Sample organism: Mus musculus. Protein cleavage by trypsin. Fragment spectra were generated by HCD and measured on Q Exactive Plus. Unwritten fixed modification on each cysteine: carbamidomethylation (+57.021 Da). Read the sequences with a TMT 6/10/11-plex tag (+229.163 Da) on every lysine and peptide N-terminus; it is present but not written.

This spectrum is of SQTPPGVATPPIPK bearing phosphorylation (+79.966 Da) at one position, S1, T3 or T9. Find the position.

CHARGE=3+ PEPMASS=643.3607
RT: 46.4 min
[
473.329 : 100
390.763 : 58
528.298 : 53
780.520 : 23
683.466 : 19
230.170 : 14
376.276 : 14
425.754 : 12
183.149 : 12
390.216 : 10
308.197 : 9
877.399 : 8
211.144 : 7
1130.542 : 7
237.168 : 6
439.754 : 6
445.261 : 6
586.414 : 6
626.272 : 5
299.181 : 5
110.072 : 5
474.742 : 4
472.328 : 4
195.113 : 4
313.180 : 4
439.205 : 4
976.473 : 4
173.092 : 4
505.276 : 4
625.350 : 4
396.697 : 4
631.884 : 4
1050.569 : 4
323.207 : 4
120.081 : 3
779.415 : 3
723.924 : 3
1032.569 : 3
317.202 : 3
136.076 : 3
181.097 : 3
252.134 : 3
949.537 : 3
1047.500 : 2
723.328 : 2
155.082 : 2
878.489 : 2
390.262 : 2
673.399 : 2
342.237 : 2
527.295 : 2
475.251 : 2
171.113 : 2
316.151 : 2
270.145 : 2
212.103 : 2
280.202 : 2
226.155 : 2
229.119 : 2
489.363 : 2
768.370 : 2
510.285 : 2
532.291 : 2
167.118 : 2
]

The assignment to T3 agrees with b1 at 317.202 and b2 at 445.261, while the assignment to S1 does not. The assignment to T3 agrees with b3 at 626.272, b6 at 877.399 and b7 at 976.473, while the assignment to T9 does not. The modification lies on T3, hence SQT[+79.9663]PPGVATPPIPK.

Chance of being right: 99%
Identified fragments:
- 376.276: y1
- 473.329: y2
- 237.168: y2++
- 586.414: y3
- 683.466: y4
- 342.237: y4++
- 780.520: y5
- 390.763: y5++
- 317.202: b1
- 445.261: b2
- 626.272: b3
- 723.328: b4
- 877.399: b6
- 976.473: b7
- 1047.500: b8
- 528.298: b3-H3PO4
- 625.350: b4-H3PO4
- 878.489: b7-H3PO4
- 949.537: b8-H3PO4
- 1050.569: b9-H3PO4
- 1130.542: b9-H2O
- 155.082: internal PG
- 167.118: internal PP-CO
- 171.113: internal VA
- 173.092: internal AT
- 183.149: internal PI-CO
- 195.113: internal PP
- 211.144: internal PI
- 252.134: internal PPG
- 270.145: internal ATP
- 308.197: internal PPI
- 230.170: intact tag